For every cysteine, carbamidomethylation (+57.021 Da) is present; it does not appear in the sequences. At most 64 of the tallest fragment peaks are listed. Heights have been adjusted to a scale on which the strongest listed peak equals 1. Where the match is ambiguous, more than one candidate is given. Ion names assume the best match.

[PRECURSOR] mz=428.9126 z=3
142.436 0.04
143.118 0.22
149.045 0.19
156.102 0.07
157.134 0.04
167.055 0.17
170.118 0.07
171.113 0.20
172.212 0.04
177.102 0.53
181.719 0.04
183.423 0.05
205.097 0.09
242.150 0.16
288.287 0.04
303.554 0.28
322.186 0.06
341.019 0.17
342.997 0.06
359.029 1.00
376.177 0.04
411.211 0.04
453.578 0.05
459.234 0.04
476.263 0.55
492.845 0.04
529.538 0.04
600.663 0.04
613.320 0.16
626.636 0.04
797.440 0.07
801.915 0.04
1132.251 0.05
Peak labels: 322.186 is y2 +FR, 476.263 is y4 +PG, 613.320 is y5 +H, 797.440 is y7 +AL, 205.097 is b2 +GF, 459.234 is y4-NH3, 177.102 is a2, 242.150 is int GIA
Top hit: GFLGIALHPGFR [probable]
Modified residues: none | Monoisotopic mass: 1283.7139 Da | Precursor mass error: +1.6 ppm | Bond coverage: 5 of 11 | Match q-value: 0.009

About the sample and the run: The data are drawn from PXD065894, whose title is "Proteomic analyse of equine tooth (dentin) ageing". The sample was sourced from Equus caballus. Conditions of this sample: material: dentin. Peptides were produced with trypsin as the protease. The mass spectrometer was Q Exactive HF.